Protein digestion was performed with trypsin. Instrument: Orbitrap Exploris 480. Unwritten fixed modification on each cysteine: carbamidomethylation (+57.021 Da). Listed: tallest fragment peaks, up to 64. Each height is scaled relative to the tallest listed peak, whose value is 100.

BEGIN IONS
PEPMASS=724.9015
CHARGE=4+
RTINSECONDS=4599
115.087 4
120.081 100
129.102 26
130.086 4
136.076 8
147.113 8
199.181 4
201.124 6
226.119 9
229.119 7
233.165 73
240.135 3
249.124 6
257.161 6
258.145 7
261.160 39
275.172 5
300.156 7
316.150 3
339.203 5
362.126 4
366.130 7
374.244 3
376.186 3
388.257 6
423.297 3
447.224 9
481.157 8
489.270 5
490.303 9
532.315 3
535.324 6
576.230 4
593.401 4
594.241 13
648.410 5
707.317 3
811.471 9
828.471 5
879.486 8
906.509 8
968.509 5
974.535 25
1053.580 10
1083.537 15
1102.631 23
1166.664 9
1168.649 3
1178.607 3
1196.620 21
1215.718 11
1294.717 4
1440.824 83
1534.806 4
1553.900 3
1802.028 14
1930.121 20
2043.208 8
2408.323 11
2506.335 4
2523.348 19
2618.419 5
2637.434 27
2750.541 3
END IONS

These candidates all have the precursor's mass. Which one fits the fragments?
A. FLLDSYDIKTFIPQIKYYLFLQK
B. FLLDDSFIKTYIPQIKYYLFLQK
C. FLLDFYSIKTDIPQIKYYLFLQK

Choice A, FLLDSYDIKTFIPQIKYYLFLQK.

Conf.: 99%
Ions assigned: F immonium (120.08); y11 (1440.82); a2 (233.17); b2 (261.16); y1-H2O (129.10); y7 (974.54); y8 (1102.63); b10 (1196.62); y15 (1930.12); y20 (2523.35); y14 (1802.03); y19 (2408.32); y9 (1215.72); y6 (811.47); int. PQ (226.12); int. IKTF (490.30); y16 (2043.21); y1 (147.11); int. DSYD (481.16); y21³⁺ (879.49); Y immonium (136.08); int. DSY (366.13); int. LD (229.12); y2-NH3 (258.15); y2-H2O (257.16); y4 (535.32); y3 (388.26); int. TF (249.12); int. LD-CO (201.12); int. IPQ (339.20); y21-H2O (2618.42); b4 (489.27); y5 (648.41); y2 (275.17); y1-NH3 (130.09); y20-NH3 (2506.34); y12 (1553.90); b10-H2O (1178.61); b3 (374.24); int. LDS (316.15)